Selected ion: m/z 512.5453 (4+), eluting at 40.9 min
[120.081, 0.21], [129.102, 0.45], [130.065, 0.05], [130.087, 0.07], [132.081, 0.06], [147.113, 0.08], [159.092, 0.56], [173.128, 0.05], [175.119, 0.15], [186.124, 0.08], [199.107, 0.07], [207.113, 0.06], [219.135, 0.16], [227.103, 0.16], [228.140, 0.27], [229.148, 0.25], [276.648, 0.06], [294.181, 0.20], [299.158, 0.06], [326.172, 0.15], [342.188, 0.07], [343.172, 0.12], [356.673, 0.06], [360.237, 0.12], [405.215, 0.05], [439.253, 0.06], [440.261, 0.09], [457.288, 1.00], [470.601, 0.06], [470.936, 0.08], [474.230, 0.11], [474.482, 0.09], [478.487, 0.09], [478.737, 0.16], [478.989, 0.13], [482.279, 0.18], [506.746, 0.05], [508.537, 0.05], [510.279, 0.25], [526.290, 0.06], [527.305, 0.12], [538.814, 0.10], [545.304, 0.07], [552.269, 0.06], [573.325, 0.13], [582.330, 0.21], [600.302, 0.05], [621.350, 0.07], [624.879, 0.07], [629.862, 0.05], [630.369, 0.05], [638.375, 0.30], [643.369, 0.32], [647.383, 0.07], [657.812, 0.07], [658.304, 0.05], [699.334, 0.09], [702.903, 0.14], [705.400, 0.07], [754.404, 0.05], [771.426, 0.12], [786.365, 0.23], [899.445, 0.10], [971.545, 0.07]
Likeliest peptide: RQGPAKPEVLSIQWPGKR
Confidence in the match: near certain, 99%
Mods: none
Monoisotopic mass: 2046.1487 Da
Precursor error: +1.7 ppm
Cleavages seen: 10 of 17
Protein match: N-terminal EF-hand calcium-binding protein 1 (NECAB1, Q8N987)
Position in protein: 165-182
Protein's organism: Homo sapiens
Fragment assignments:
- 159.092: imm W
- 175.119: y1
- 186.124: GK internal
- 199.107: PE-28 internal
- 227.103: PE internal
- 229.148: y4^2
- 326.172: PEV internal
- 342.188: b3
- 360.237: y3
- 439.253: PEVL internal
- 440.261: y4-17
- 457.288: y4
- 470.601: y12^3
- 470.936: y12^3+i
- 510.279: b5
- 526.290: PEVLS internal
- 538.814: b10^2
- 573.325: b11-18^2
- 582.330: b11^2
- 621.350: b6-17
- 629.862: b12-18^2
- 630.369: b12-18^2+i
- 638.375: b6
- 643.369: y5
- 702.903: b13^2
- 705.400: y12^2
- 754.404: y6-17
- 771.426: y6
- 971.545: y8

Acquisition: Species sampled: Homo sapiens. Spectra were acquired by HCD fragmentation.